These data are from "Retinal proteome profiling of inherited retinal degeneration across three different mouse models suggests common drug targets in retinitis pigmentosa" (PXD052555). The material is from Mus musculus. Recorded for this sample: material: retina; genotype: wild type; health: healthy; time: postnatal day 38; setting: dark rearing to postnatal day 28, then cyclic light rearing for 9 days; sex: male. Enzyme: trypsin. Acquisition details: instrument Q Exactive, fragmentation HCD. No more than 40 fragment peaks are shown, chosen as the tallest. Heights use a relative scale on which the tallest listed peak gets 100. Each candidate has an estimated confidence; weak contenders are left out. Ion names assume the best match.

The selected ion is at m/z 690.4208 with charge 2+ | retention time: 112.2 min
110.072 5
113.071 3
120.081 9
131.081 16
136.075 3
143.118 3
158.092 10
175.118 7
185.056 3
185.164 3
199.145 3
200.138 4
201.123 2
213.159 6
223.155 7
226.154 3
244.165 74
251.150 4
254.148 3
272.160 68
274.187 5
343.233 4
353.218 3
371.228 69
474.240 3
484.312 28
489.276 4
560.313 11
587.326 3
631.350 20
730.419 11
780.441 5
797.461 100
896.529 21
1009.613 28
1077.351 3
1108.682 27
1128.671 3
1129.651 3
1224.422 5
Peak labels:
* 131.081 = a1
* 158.092 = y1-NH3
* 175.118 = y1
* 185.164 = LV-CO internal
* 213.159 = LV internal
* 244.165 = a2
* 254.148 = b2-H2O
* 272.160 = b2
* 343.233 = a3
* 353.218 = b3-H2O
* 371.228 = b3
* 474.240 = y4
* 484.312 = b4
* 587.326 = y5
* 780.441 = y7-NH3
* 797.461 = y7
* 896.529 = y8
* 1009.613 = y9
* 1108.682 = y10
Peptide: (+57.02)-TLVLVPLLANNR (65%)
Neutral mass: 1378.827 Da